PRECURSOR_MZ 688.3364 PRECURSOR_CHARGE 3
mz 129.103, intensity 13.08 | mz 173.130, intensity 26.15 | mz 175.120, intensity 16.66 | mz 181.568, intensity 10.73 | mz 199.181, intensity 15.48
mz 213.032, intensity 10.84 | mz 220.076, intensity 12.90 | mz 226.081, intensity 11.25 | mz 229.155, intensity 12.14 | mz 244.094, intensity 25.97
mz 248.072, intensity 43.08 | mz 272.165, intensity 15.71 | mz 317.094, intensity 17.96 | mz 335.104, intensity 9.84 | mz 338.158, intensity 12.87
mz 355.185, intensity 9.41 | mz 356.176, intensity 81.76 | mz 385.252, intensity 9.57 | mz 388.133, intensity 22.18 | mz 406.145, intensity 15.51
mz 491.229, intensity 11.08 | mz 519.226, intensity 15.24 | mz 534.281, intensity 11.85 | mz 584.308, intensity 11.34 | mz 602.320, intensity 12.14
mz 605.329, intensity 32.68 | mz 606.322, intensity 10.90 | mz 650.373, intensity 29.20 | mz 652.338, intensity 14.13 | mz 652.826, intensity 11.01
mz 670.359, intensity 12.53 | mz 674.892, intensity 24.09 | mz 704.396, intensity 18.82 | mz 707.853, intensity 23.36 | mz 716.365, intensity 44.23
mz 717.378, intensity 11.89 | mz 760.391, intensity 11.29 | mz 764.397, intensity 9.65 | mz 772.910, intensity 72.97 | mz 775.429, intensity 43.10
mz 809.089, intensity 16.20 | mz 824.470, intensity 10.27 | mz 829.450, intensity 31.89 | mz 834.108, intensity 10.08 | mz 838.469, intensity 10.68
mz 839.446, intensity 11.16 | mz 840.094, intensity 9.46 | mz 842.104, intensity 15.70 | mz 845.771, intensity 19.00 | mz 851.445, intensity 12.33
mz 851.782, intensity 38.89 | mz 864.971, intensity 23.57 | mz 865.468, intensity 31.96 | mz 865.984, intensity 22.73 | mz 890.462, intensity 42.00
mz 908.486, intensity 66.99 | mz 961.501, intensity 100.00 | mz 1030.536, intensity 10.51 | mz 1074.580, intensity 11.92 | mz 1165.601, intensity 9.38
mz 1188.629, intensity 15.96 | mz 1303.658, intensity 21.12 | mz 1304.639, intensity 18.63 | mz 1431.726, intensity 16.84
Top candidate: SC(+57.02)SALLQDNIADAVAC(+57.02)AKR
Assignment confidence: 99%
Other contenders: nothing close
Monoisotopic mass: 2061.9936 Da; Protein match: Lysozyme C (LYZ, P61626); Protein positions: 98-116; Residues the ladder does not order: S1-C2, C16-K18
Annotated peaks:
175.120 → y1
220.076 → a2
244.094 → internal-QD
248.072 → b2
272.165 → internal-SAL
317.094 → b3-18
335.104 → b3
385.252 → internal-SALL
388.133 → b4-18
406.145 → b4
519.226 → b5
534.281 → y4
605.329 → y5
652.338 → y12^2+
704.396 → y6
707.853 → y13-17^2+
716.365 → y13^2+
764.397 → y14-17^2+
772.910 → y14^2+
775.429 → y7
829.450 → y15^2+
864.971 → y16^2+
865.468 → y16^2+ 13C
890.462 → y8
908.486 → y17^2+
961.501 → y9
1074.580 → y10
1188.629 → y11
1303.658 → y12
1431.726 → y13

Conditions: Species sampled: Homo sapiens. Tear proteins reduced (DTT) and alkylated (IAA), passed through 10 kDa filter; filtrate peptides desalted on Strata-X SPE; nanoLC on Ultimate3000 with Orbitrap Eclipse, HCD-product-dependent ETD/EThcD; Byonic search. Recorded for this sample: material: tear fluid; extract: endogenous peptides (10 kDa filtrate). Digestion protocol: none (no protease). Fragmentation: HCD; instrument: Orbitrap Eclipse.